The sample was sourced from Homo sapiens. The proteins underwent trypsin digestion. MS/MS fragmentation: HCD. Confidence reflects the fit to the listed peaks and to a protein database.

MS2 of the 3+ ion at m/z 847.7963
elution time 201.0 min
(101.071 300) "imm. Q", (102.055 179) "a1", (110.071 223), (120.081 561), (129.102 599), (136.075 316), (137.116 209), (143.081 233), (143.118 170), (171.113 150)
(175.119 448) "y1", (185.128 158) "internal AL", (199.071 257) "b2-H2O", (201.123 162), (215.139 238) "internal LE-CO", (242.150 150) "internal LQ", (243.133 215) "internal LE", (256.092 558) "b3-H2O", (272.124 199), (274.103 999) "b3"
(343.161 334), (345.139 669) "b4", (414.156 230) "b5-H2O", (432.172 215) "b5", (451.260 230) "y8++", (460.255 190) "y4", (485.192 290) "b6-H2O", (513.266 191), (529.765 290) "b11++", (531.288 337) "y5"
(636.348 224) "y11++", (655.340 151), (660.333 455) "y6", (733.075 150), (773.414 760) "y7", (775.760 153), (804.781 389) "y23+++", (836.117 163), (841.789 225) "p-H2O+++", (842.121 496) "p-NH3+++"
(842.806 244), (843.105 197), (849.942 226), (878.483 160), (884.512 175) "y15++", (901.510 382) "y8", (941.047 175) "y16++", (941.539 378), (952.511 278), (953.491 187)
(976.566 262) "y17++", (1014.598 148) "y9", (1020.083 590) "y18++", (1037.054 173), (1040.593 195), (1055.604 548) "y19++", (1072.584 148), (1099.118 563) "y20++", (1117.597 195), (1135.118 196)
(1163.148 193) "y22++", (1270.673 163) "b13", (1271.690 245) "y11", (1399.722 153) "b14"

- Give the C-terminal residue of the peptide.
  Residue: arginine (R).

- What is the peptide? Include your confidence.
  [Acetyl]-SSGASASALQRLVEQLKLEAGVER [secure]